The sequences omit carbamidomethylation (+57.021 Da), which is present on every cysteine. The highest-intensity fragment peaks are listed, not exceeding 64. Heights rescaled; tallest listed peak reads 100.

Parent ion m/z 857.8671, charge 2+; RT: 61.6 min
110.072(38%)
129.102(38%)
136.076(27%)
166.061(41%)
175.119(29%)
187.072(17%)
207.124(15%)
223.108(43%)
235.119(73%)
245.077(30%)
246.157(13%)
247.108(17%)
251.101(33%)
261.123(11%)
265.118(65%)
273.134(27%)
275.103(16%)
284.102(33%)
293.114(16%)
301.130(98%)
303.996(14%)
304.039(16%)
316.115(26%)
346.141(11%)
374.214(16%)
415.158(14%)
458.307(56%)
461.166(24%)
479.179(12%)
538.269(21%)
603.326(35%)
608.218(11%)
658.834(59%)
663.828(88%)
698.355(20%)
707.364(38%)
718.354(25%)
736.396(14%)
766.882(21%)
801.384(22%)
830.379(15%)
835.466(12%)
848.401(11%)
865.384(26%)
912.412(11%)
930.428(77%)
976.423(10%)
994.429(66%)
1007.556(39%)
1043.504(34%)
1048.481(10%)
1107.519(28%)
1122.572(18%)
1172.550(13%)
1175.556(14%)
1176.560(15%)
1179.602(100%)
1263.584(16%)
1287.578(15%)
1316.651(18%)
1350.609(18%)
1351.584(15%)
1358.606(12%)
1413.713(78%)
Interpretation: EYADEIEM(+15.99)DTQQAR
Reliability: 99%
Mods: oxidation on M8
Monoisotopic mass: 1713.7152 Da
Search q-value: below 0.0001
Organism: Helicobacter cinaedi
Assigned peaks:
| m/z | ion |
|---|---|
| 930.428 | y(8)-64 |
| 994.429 | y(8) |
| 265.118 | a(2) |
| 603.326 | y(5) |
| 175.119 | y(1) |
| 1107.519 | y(9) |
| 136.076 | immonium Y |
| 865.384 | y(7) |
| 316.115 | ADE internal |
| 718.354 | y(6) |
| 461.166 | b(4)-18 |
| 801.384 | y(7)-64 |
| 374.214 | y(3) |
| 293.114 | b(2) |
| 275.103 | b(2)-18 |
| 1351.584 | y(11) |
| 1287.578 | y(11)-64 |
| 246.157 | y(2) |
| 479.179 | b(4) |
| 608.218 | b(5) |
| 346.141 | b(3)-18 |
| 976.423 | y(8)-18 |
Likely co-fragmented peptide: YHPHGDTAVYDALVR, charge 2, m/z 857.42; its peaks: b(2) 301.130, y(4) 458.307, y(7) 835.466, y(9) 1007.556, y(11) 1179.602, y(13) 1413.713

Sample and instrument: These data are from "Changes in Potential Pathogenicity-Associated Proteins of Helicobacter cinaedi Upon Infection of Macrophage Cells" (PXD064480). The biological material was derived from Helicobacter cinaedi CCUG 18818 = ATCC BAA-847. The sample: strain: ATCC BAA-847. Digest: trypsin. Acquired on Q Exactive HF.